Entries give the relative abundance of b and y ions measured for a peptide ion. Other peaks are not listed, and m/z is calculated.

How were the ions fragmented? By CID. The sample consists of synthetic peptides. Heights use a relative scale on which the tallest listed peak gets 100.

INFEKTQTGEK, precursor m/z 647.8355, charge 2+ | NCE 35
228.134 15 b2
276.155 1 y2
333.177 8 y3
375.203 12 b3
396.217 5 y7²⁺
434.225 18 y4
460.738 3 y8²⁺
504.245 12 b4
510.261 1 b9²⁺
534.272 92 y9²⁺
562.283 10 y5
574.783 13 b10²⁺
591.293 100 y10²⁺
632.340 7 b5
663.331 60 y6
733.388 5 b6
791.426 52 y7
861.446 5 b7
920.468 44 y8
962.494 5 b8
1019.516 3 b9
1067.537 49 y9
1148.558 11 b10
1181.580 3 y10

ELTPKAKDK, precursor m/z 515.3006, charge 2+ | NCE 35
147.113 9 y1
243.134 22 b2
262.140 81 y2
285.168 1 b5²⁺
295.187 2 y5²⁺
394.237 55 y7²⁺
441.234 4 b4
442.248 3 b8²⁺
450.779 32 y8²⁺
461.272 2 y4
569.329 3 b5
589.367 2 y5
640.366 2 b6
686.420 2 y6
768.461 24 b7
787.467 100 y7
883.488 39 b8
900.551 6 y8

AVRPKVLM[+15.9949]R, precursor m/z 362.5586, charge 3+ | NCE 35
171.113 11 b2
175.119 20 y1
218.123 7 y3²⁺
267.657 48 y4²⁺
276.684 8 b5²⁺
322.154 45 y2
326.219 100 b6²⁺
327.214 20 b3
380.231 15 y6²⁺
382.761 40 b7²⁺
424.267 19 b4
435.238 87 y3
456.278 6 b8²⁺
458.281 84 y7²⁺
507.816 19 y8²⁺
534.307 31 y4
552.362 92 b5
651.430 6 b6
662.402 1 y5

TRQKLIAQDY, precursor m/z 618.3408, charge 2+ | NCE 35
182.081 2 y1
258.156 4 b2
297.108 5 y2
314.200 2 b5²⁺
370.742 3 b6²⁺
386.215 4 b3
406.261 2 b7²⁺
425.167 6 y3
425.737 5 y7²⁺
470.290 13 b8²⁺
496.204 13 y4
514.310 22 b4
527.804 100 b9²⁺
567.817 4 y9²⁺
609.288 27 y5
627.394 13 b5
722.372 6 y6
740.478 72 b6
811.515 29 b7
850.467 3 y7
939.573 6 b8
978.525 2 y8
1054.600 1 b9

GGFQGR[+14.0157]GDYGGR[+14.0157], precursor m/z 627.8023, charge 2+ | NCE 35
189.135 1 y1
262.119 2 b3
303.178 2 y3
390.177 1 b4
433.217 1 y8²⁺
447.199 1 b5
466.241 95 y4
533.739 2 b11²⁺
570.781 4 y10²⁺
581.268 5 y5
599.292 2 y11²⁺
617.315 3 b6
638.289 13 y6
674.337 2 b7
789.364 100 b8
952.427 4 b9
1009.449 4 b10
1066.470 11 b11

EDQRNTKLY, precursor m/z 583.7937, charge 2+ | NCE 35
182.081 3 y1
295.165 12 y2
397.730 3 y6²⁺
423.260 2 y3
436.715 8 b7²⁺
461.759 55 y7²⁺
493.257 100 b8²⁺
519.272 8 y8²⁺
524.308 2 y4
529.237 2 b4
643.279 2 b5
744.327 8 b6
794.452 1 y6
872.422 25 b7
985.506 3 b8

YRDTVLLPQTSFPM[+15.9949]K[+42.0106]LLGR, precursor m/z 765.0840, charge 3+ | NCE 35
229.658 1 y4²⁺
232.140 3 y2
314.711 2 y5²⁺
345.224 8 y3
388.228 1 y6²⁺
431.245 4 b7²⁺
435.199 2 b3
436.755 13 y7²⁺
458.309 9 y4
479.771 2 b8²⁺
510.289 4 y8²⁺
536.246 2 b4
553.805 1 y9²⁺
594.325 22 b10²⁺
604.329 13 y10²⁺
628.414 9 y5
635.315 4 b5
637.841 4 b11²⁺
711.375 34 b12²⁺
716.884 100 y12²⁺
748.399 12 b6
759.901 2 b13²⁺
773.427 3 y13²⁺
829.969 2 y14²⁺
861.483 39 b7
872.502 54 y7
958.536 2 b8
975.014 14 b16²⁺
1019.571 14 y8
1031.556 22 b17²⁺
1060.066 5 b18²⁺
1086.594 3 b9
1106.603 8 y9
1187.642 2 b10
1207.650 5 y10
1274.674 3 b11
1335.709 2 y11
1421.742 4 b12
1432.762 3 y12